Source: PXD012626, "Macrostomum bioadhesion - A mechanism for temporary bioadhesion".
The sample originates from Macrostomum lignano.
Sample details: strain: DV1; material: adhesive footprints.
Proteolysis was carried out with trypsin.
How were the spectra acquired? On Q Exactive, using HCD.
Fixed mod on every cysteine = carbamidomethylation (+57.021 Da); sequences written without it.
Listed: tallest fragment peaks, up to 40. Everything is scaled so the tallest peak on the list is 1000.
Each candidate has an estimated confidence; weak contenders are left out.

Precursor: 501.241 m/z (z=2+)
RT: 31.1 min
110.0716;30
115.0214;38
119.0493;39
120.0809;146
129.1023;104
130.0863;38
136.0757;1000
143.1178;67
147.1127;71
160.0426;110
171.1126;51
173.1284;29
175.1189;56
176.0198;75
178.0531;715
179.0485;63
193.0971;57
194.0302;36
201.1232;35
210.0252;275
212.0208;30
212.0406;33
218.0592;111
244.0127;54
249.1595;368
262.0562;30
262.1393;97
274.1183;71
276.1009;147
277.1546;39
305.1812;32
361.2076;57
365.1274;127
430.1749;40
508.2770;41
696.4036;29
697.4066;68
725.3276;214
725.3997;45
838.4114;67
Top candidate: YLGCFVDK - more likely than not, 70%; alternatively YIGCFVDK - less likely, 30%
Precursor neutral mass: 1000.467 Da
Ions assigned (top candidate): 136.0757 is Y immonium | 249.1595 is a2+ | 725.3276 is y6+ | 120.0809 is F immonium | 365.1274 is internal-GCF | 218.0592 is internal-GC | 129.1023 is y1-H2O+ | 262.1393 is y2+ | 147.1127 is y1+ | 838.4114 is y7+ | 143.1178 is internal-LG-CO | 361.2076 is y3+ | 171.1126 is internal-LG | 508.2770 is y4+ | 277.1546 is b2+ | 130.0863 is y1-NH3+